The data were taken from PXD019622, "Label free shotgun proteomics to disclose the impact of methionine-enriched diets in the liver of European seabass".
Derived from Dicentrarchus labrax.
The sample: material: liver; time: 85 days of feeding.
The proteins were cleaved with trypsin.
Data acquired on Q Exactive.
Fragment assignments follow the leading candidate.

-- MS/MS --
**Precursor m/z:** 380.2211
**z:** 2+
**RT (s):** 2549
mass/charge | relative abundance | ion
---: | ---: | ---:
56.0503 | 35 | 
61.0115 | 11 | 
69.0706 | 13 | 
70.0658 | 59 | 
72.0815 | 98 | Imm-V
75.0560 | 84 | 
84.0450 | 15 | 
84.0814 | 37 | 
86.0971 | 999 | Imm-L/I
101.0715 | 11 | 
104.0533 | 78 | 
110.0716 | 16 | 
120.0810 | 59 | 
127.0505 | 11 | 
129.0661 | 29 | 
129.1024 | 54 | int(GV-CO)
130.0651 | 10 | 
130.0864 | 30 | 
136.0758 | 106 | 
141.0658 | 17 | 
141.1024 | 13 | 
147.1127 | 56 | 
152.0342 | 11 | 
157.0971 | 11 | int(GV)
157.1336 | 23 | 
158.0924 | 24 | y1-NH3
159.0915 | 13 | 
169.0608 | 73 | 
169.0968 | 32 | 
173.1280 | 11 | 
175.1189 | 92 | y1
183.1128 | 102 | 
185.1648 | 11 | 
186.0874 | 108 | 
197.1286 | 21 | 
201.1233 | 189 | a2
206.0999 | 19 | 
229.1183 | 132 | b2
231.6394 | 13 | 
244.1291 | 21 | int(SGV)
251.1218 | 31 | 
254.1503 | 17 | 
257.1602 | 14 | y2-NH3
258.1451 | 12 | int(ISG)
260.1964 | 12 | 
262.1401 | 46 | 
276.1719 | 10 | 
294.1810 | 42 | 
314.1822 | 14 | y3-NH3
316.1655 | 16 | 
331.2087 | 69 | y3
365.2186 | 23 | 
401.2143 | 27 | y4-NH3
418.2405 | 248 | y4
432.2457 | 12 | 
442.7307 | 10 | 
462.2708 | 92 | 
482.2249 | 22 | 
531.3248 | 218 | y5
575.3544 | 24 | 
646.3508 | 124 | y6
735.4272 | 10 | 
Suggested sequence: LDISGVR, firm, 99%
Mods: none
Calculated monoisotopic mass: 758.4287 Da
Error: -1.3 ppm
Bonds covered: 5 of 6
From protein: Fibrillin-1 (fbn1, A0A8P4KN02)
Location: 2196-2202
Protein's organism: Dicentrarchus labrax
Precursor neutral mass: 758.428 Da